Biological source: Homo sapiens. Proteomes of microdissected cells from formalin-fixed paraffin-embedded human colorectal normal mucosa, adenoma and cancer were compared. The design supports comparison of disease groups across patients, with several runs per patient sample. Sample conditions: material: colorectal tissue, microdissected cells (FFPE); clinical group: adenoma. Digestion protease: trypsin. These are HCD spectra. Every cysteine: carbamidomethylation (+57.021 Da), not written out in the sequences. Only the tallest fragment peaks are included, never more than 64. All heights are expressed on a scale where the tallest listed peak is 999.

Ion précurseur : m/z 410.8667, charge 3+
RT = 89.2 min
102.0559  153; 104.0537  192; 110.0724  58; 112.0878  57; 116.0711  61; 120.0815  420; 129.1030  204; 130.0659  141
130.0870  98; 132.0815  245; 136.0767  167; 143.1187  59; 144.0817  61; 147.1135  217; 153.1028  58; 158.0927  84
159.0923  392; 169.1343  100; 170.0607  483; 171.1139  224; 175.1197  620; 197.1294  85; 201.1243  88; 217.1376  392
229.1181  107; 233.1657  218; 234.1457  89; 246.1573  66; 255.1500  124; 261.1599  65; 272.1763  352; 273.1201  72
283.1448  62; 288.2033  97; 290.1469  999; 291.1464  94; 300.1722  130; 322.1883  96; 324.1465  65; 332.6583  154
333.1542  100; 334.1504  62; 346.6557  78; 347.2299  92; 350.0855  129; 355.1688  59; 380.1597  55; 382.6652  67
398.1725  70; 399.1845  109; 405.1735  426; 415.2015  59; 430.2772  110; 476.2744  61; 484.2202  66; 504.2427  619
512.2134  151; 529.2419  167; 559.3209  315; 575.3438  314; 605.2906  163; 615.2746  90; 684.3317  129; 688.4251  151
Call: WIDNPTVDDR
Reliability: 0.99
Calculated monoisotopic mass: 1229.5677 Da; Bonds covered: 8 of 9; Taxon: Homo sapiens; Precursor neutral mass: 1229.578 Da; Order not fixed by the main ion series: W1-I2
Ions assigned:
y2	290.1469
y1	175.1197
y4	504.2427
y3	405.1735
immonium W	159.0923
a2	272.1763
b4	529.2419
y5	605.2906
b4-NH3	512.2134
b2	300.1722
y6-H2O	684.3317
y1-NH3	158.0927
y2-NH3	273.1201
b3	415.2015
immonium R-NH3	112.0878